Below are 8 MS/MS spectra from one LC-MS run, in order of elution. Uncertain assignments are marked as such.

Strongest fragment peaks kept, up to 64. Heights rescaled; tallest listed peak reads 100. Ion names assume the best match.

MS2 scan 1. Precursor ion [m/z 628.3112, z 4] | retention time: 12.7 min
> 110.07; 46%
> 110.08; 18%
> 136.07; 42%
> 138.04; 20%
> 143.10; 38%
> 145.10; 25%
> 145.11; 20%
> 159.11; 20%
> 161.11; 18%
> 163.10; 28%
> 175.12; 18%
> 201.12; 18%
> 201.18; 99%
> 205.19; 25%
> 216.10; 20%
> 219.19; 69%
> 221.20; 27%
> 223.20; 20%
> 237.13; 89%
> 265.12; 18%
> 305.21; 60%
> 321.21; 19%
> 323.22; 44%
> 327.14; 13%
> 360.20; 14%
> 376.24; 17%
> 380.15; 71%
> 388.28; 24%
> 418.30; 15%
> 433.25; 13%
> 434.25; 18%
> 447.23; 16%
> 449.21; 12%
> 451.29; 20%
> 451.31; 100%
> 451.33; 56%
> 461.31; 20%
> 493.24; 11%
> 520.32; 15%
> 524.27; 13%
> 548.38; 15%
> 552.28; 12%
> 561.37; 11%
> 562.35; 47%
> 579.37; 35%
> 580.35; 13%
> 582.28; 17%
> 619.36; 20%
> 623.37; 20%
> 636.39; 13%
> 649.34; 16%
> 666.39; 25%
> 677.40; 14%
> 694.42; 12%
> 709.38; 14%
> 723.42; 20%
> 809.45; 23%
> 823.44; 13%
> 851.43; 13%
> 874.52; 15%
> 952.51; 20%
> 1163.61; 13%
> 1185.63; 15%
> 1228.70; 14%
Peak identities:
ion	m/z
y1	451.31
y2	579.37
y4	723.42
y6	952.51
b2	265.12
b3	380.15
b4	493.24
y2-H2O	561.37
y2-NH3	562.35
b8-H2O++	649.34
a2	237.13
NFK[iTRAQ8plex] internal	694.42
imm. Y	136.07
Potential peptides: {"TYDLNFK[iTRAQ8plex]EENNDGSQK[iTRAQ8plex]": "probable"}
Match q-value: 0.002
Order taken from the database: T1-Y2, N5-N10, N11-D12, G13-S14

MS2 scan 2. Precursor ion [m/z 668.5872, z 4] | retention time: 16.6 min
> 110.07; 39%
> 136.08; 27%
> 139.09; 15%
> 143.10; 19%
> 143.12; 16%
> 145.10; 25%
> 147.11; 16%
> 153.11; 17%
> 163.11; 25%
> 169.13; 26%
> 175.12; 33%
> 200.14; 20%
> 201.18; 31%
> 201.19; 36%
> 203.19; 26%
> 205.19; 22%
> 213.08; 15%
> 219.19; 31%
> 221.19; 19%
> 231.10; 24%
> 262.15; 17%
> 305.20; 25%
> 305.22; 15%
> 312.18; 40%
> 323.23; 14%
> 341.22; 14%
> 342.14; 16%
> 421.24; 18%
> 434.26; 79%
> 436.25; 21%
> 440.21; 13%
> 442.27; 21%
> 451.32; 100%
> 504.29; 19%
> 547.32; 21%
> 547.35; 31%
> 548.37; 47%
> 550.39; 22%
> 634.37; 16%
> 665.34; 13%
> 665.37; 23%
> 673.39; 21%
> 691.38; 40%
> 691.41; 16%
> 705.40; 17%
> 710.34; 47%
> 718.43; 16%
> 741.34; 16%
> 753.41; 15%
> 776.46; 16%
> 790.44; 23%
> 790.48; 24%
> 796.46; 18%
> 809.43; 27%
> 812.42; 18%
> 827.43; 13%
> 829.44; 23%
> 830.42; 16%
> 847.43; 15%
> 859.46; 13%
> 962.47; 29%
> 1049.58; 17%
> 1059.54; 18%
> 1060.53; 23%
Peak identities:
ion	m/z
y1	451.32
y2	550.39
y3++	341.22
y4	796.46
b1	434.26
b2	547.35
b3	634.37
b4	691.38
b8	1049.58
b4-H2O	673.39
PVQD internal	440.21
Potential peptides: {"[iTRAQ8plex]-EISGVSATPVQDQSGN[Deamidated]DMVK[iTRAQ8plex]": "uncertain", "[iTRAQ8plex]-EISGVSATPVQDQSGNDMVK[iTRAQ8plex] picked at isotope +1": "outside chance", "[iTRAQ8plex]-EISGVSATPVQDQ[Deamidated]SGNDMVK[iTRAQ8plex]": "outside chance", "[iTRAQ8plex]-EISGVSATPVQ[Deamidated]DQSGNDMVK[iTRAQ8plex]": "outside chance"}

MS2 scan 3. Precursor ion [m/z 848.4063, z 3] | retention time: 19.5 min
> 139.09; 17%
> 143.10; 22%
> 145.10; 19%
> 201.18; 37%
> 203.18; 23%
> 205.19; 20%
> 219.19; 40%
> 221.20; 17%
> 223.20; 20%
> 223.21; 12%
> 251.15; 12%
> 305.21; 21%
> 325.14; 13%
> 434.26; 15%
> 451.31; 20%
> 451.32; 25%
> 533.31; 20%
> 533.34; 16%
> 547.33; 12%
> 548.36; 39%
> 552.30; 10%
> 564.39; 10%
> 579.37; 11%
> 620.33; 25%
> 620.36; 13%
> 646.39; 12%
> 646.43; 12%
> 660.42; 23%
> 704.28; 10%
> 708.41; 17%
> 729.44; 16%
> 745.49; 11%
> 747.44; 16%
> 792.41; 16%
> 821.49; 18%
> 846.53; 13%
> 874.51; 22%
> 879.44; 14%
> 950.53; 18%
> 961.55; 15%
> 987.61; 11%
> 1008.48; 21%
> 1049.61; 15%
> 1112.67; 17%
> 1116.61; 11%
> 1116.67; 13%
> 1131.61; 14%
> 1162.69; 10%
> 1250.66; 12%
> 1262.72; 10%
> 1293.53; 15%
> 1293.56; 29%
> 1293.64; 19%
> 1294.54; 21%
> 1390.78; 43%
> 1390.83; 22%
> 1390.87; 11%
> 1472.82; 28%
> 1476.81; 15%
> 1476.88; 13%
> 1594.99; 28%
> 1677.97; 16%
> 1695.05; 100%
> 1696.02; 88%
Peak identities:
ion	m/z
y5	533.31
y6	620.33
y13	1293.56
b1	434.26
b2	547.33
b3	660.42
b4	747.44
b5	846.53
b6	961.55
b9	1250.66
b4-H2O	729.44
b8-H2O	1131.61
Potential peptides: {"[iTRAQ8plex]-ELLSVDTSTPSDDSGN[Deamidated]SATSVR": "favoured", "[iTRAQ8plex]-ELLSVDTSTPSDDSGNSATSVR picked at isotope +1": "outside chance"}

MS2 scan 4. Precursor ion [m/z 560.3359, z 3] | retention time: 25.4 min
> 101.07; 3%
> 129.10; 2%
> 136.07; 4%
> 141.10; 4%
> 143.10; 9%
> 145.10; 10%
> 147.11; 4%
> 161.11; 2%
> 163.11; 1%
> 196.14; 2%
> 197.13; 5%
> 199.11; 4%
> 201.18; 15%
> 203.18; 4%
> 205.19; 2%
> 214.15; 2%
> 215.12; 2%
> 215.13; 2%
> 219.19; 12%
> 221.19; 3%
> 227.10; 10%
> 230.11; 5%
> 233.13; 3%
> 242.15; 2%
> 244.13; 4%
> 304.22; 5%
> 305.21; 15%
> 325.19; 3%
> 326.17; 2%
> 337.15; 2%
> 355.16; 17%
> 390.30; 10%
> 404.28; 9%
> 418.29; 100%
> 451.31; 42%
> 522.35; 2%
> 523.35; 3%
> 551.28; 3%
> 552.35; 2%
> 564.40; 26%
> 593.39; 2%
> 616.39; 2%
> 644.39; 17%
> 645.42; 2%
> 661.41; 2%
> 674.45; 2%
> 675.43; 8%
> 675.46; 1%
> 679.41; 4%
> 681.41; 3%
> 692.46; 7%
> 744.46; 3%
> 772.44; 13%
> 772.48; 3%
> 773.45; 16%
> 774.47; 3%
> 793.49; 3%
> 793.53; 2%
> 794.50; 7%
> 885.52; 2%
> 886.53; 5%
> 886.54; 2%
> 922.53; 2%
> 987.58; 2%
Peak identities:
ion	m/z
y1	451.31
y2	564.40
y3	692.46
y4	793.49
b1	418.29
b3	644.39
b4	772.44
b5	885.52
y3-H2O	674.45
y3-NH3	675.43
a1	390.30
a3	616.39
TQ internal	230.11
PEQ-H2O internal	337.15
PEQ internal	355.16
imm. Q	101.07
cleaved tag	305.21
b4 isotope	773.45
y4 isotope	794.50
Potential peptides: {"[iTRAQ8plex]-LPEQLTQLK[iTRAQ8plex] picked at isotope +1": "probable"}
Order taken from the database: P2-E3

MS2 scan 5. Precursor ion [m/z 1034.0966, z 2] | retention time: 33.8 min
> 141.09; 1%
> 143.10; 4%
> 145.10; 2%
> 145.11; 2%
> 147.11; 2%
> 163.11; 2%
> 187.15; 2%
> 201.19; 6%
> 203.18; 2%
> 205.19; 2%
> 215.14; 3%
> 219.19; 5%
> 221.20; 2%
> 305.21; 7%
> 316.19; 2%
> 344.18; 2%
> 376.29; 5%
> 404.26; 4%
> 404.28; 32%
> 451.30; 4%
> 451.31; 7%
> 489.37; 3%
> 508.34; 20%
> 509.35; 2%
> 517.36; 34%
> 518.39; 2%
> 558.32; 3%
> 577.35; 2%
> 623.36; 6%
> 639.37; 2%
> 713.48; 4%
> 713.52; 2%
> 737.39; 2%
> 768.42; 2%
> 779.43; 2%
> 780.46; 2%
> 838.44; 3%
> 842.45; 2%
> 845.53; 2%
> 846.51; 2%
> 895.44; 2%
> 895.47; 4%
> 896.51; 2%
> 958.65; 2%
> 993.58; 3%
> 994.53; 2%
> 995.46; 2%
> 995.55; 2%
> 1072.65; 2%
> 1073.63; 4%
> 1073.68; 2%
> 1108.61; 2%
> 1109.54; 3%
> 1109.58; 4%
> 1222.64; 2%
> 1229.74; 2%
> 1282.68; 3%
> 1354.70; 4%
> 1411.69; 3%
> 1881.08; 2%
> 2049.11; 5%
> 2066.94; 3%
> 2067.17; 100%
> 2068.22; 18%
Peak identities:
ion	m/z
y1	451.31
y2	508.34
y3	623.36
y4	737.39
y5	838.44
y6	895.47
y7	994.53
y8	1109.58
y9	1222.64
b1	404.28
b2	517.36
b4	713.48
b7	1072.65
a1	376.29
a2	489.37
cleaved tag	305.21
Potential peptides: {"[iTRAQ8plex]-VLPVMIDVGTNN[Deamidated]GK[iTRAQ8plex] picked at isotope +1": "probable"}
Order taken from the database: P3-V4

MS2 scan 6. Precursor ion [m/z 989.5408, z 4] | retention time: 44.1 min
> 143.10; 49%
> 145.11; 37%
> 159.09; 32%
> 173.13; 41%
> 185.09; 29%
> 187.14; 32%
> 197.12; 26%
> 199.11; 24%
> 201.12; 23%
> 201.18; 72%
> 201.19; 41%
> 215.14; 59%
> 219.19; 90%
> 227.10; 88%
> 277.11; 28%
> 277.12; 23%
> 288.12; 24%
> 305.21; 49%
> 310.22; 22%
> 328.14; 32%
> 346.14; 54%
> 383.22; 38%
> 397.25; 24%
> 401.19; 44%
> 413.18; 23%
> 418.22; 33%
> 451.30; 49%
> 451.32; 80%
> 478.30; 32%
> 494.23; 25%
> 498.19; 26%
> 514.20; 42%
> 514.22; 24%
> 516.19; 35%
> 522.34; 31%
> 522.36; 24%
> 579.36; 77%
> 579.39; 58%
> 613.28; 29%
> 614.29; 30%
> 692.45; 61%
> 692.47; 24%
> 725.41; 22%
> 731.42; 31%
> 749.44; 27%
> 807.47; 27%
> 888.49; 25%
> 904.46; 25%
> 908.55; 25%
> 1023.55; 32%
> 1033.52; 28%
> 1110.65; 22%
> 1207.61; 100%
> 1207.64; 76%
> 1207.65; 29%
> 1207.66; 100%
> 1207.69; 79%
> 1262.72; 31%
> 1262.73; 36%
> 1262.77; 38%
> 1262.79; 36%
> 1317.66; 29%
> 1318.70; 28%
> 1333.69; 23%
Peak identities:
ion	m/z
y1	451.32
y2	522.36
y3	579.39
y4	692.47
y5	807.47
y6	908.55
y7	1023.55
y9	1207.65
b2	215.14
b9	1262.77
b14++	888.49
y10-NH3	1318.70
b2-H2O	197.12
b3-H2O	310.22
b4-H2O	397.25
b7-H2O	725.41
PETGE internal	514.22
PSDTD internal	516.19
cleaved tag	305.21
Potential peptides: {"ITLSVTQSK[iTRAQ8plex]PETGEVIGVFESIQPSDTDLGAK[iTRAQ8plex]": "probable"}
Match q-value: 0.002
Order taken from the database: I1-T2, L3-K9, P10-E14, V15-Q23, P24-S25

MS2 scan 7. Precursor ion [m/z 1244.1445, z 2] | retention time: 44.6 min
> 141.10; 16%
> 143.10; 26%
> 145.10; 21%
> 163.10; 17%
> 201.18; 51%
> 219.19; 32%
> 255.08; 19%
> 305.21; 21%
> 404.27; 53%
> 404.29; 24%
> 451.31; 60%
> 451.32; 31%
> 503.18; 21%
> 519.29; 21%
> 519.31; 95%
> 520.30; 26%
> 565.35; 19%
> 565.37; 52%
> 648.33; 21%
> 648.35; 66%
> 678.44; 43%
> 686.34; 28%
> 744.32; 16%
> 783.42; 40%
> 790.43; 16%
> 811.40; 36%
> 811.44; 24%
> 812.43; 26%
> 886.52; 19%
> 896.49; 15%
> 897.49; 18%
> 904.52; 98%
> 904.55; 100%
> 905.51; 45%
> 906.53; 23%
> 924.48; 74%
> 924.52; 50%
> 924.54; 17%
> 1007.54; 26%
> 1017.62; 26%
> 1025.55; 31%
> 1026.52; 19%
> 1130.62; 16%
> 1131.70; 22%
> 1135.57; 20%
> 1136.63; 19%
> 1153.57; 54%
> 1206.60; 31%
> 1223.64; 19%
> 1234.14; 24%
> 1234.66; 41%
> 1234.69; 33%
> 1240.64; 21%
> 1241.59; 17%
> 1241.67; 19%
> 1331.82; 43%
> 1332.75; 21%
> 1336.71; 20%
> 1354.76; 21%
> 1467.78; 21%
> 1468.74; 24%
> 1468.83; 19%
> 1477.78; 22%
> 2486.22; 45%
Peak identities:
ion	m/z
y7	783.42
y13	1241.67
b2	520.30
b3	648.35
b5	905.51
y12-NH3	1153.57
y13-H2O	1223.64
p-H2O++	1234.66
Potential peptides: {"[iTRAQ8plex]-SQQTRAPATASSAAAAPITPER picked at isotope +1": "uncertain"}

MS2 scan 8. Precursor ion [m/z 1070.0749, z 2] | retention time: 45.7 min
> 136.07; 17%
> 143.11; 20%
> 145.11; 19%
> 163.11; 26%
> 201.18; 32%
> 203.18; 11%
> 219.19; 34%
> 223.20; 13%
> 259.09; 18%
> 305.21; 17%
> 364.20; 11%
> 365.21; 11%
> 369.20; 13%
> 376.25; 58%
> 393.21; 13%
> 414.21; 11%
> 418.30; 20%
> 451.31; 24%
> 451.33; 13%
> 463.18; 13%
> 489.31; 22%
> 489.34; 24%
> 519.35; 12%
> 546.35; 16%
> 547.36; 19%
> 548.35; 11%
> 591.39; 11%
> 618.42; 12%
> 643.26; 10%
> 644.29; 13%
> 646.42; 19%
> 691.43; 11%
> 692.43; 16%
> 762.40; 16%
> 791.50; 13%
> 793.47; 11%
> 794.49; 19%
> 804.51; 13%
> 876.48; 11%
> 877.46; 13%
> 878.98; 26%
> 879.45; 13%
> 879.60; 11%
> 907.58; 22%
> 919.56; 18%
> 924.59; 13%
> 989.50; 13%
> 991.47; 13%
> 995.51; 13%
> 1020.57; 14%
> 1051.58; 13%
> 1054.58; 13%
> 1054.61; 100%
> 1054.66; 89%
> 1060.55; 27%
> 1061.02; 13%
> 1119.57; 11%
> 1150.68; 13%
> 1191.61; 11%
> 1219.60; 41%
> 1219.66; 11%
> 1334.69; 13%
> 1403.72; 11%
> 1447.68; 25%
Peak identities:
ion	m/z
y6	762.40
y8	989.50
y10	1219.60
b1	376.25
b2	489.34
b4	691.43
b5	804.51
b7	1020.57
p-H2O++	1060.55
b4 isotope	692.43
Potential peptides: {"[iTRAQ8plex]-AITTIDTEINQQLSMR picked at isotope +1": "secure"}
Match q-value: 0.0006
Order taken from the database: I9-N10, Q11-R16

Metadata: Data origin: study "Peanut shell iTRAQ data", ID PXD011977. Derived from Arachis hypogaea. Recorded for this sample: run type: fraction series; material: shell; extract: high-pH reversed-phase peptide fraction; itraq channels: mixed treatment conditions. The peptides result from digestion with trypsin. The mass spectrometer used for acquisition was TripleTOF 5600.